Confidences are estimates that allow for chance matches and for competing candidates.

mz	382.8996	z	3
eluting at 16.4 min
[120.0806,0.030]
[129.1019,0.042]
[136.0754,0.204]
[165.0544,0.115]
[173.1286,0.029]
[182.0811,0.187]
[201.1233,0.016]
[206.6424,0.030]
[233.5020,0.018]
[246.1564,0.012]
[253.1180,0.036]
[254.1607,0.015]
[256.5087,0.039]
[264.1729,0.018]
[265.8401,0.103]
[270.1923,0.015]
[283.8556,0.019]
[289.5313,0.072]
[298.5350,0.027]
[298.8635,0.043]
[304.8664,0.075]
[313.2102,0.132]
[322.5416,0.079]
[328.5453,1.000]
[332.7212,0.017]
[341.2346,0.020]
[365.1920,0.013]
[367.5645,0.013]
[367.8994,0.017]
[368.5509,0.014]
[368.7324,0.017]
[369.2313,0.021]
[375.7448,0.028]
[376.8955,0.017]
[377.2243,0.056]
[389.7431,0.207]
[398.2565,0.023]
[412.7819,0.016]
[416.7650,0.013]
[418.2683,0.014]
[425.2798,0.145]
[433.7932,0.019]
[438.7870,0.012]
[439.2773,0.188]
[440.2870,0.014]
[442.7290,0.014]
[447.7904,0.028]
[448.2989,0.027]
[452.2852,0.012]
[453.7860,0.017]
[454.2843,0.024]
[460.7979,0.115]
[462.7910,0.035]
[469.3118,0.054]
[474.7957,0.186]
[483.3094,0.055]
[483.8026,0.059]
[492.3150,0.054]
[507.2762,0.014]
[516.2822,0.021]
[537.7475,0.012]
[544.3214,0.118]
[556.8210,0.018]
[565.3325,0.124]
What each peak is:
- 182.0811: y1
- 253.1180: y2
- 206.6424: b3++
- 341.2346: b5++
- 398.2565: b6++
- 447.7904: b7++
- 483.3094: b8++
- 120.0806: b2-NH3++
- 332.7212: b5-NH3++
- 389.7431: b6-NH3++
- 438.7870: b7-H2O++
- 439.2773: b7-NH3++
- 474.7957: b8-NH3++
- 376.8955: prec-H2O+++
- 377.2243: prec-NH3+++
- 136.0754: Y immonium
Assignment: RVRIRNVAY 98%
Modifications: none | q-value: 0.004 | From protein: Multifunctional procollagen lysine hydroxylase and glycosyltransferase LH3 (PLOD3, O60568) | Residues: 237-245 | Protein's organism: Homo sapiens | Measured neutral mass: 1145.677 Da

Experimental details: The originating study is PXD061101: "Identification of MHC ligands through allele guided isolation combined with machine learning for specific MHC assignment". Source species: Homo sapiens. The sample: strain: LP-1; material: cell line MHC class I immunopeptides; extract: 20% acetonitrile C18 elution. The peptides under study were measured in the absence of a protease digestion step. How were the spectra acquired? On Q Exactive, using HCD.